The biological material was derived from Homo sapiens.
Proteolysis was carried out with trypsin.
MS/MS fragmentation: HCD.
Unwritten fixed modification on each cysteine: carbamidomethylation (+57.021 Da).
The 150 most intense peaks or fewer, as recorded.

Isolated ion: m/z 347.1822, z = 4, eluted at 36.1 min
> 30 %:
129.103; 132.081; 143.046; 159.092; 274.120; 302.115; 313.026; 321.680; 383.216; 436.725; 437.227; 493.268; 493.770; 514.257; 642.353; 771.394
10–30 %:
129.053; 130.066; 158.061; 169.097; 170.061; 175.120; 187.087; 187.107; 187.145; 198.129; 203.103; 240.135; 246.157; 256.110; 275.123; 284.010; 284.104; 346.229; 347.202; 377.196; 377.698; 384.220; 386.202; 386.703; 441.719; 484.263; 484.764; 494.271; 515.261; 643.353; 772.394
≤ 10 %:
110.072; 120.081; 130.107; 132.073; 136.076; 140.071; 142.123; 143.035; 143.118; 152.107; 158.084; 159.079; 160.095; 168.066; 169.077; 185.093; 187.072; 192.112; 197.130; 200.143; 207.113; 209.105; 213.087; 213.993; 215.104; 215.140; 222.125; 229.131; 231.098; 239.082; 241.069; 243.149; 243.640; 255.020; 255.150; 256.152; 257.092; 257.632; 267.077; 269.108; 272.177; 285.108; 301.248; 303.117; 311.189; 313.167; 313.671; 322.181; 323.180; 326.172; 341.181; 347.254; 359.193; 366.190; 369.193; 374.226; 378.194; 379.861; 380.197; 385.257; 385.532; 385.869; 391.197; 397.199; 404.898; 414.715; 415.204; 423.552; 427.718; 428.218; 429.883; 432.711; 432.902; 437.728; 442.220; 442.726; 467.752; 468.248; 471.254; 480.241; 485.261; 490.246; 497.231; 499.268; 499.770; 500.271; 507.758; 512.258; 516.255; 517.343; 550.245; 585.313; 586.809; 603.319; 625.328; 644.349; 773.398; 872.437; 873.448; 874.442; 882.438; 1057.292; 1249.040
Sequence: VDWLTEKMHAR
Estimated confidence: high, 99%
Other contenders: none
Calculated mass: 1384.6922 Da; Precursor error: +5.4 ppm; Matched intensity: 49%; Observed mass: 1384.700 Da; Stretches of unproven order: V1-D2, L4-T5
Peaks accounted for:
- 110.072: immonium H
- 159.092: immonium W
- 160.095: immonium W isotope
- 175.120: y1
- 187.107: a2
- 187.145: internal-LT-CO
- 192.112: y3++
- 197.130: internal-LT-H2O
- 203.103: internal-TE-CO
- 209.105: internal-HA
- 213.087: internal-TE-H2O
- 215.104: b2
- 215.140: internal-LT
- 229.131: y2-NH3
- 231.098: internal-TE
- 246.157: y2
- 257.632: y4++
- 269.108: internal-MH
- 274.120: internal-DW-CO
- 275.123: internal-DW-CO isotope
- 302.115: internal-DW
- 303.117: internal-DW isotope
- 313.167: y5-NH3++
- 313.671: y5-NH3++ isotope
- 321.680: y5++
- 322.181: y5++ isotope
- 341.181: internal-TEK-H2O
- 359.193: internal-TEK
- 366.190: y3-NH3
- 377.196: y6-H2O++
- 377.698: y6-H2O++ isotope
- 383.216: y3
- 384.220: y3 isotope
- 386.202: y6++
- 386.703: y6++ isotope
- 484.263: y8-H2O++
- 484.764: y8-H2O++ isotope
- 485.261: y8-H2O++ 2nd isotope
- 493.268: y8++
- 493.770: y8++ isotope
- 494.271: y8++ 2nd isotope
- 497.231: y4-NH3
- 625.328: y5-NH3
- 642.353: y5
- 643.353: y5 isotope
- 771.394: y6
- 772.394: y6 isotope
- 773.398: y6 2nd isotope